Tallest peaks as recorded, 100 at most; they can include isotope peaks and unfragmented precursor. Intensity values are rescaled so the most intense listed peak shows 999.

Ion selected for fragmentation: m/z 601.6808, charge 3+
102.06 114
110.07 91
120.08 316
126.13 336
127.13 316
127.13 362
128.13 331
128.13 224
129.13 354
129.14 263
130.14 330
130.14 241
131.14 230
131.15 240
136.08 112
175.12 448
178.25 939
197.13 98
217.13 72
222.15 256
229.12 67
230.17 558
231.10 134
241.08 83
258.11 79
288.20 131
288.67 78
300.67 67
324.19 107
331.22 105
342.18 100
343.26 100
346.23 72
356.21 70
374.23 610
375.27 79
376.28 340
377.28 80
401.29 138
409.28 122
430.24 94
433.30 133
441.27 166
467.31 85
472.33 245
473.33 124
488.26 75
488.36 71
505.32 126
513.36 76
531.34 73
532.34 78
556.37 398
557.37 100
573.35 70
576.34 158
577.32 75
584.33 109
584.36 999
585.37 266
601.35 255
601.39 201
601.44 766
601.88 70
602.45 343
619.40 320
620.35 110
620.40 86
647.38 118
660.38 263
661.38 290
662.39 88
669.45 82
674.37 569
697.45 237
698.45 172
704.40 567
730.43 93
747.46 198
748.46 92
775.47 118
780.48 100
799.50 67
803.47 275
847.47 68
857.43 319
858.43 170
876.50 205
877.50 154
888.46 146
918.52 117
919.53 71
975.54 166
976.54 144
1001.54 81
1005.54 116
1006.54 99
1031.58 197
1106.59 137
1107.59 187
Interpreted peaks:
- y1 +R, 175.12
- y2 +L, 288.20
- y3 +L, 401.29
- y4 +A, 472.33
- y5 +F, 619.40
- y6 +Q, 747.46
- y7 +E, 876.50
- y8 +E, 1005.54
- y9 +T, 1106.59
- b2 +(+229.16)-GS, 374.23
- b4 +PI, 584.36
- b5 +L, 697.45
- y6-NH3, 730.43
- y7-NH3^2, 430.24
- b2-H2O, 356.21
- b6-H2O, 780.48
- a2, 346.23
- a4, 556.37
- a5, 669.45
- Imm-E, 102.06
- Imm-F, 120.08
- tag ion, 230.17
- tag reporter, 126.13
- tag reporter, 127.13
- tag reporter, 127.13
- tag reporter, 128.13
- tag reporter, 128.13
- tag reporter, 129.13
- tag reporter, 129.14
- tag reporter, 130.14
- tag reporter, 130.14
- tag reporter, 131.14
- tag reporter, 131.15
- y4+i, 473.33
- a4+i, 557.37
- b4+i, 585.37
- y5+i, 620.40
- b5+i, 698.45
- y6+i, 748.46
- y7+i, 877.50
- y8+i, 1006.54
- y9+i, 1107.59
Possible identities:
- (+229.16)-GSPILTEEQFALLR - very strong, 99%
Mods: a TMT 6/10/11-plex tag on the N-terminus; Mass error: +3.6 ppm; Share of listed intensity explained: 51%; Backbone bonds with an ion: 11 of 13; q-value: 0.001; Protein: ATP-dependent helicase/deoxyribonuclease subunit B (addB, B8FXD8); Position in protein: 1081-1094; Neutral mass: 1802.021 Da; Order taken from the database: G1-S2, P3-I4

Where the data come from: Taxon: Desulfitobacterium hafniense DCB-2. Sample conditions: strain: DCB-2; material: cells; extract: OFF-Gel peptide fraction; fraction: 02. enzyme=trypsin. MS/MS on Orbitrap Fusion Lumos, fragmentation by HCD.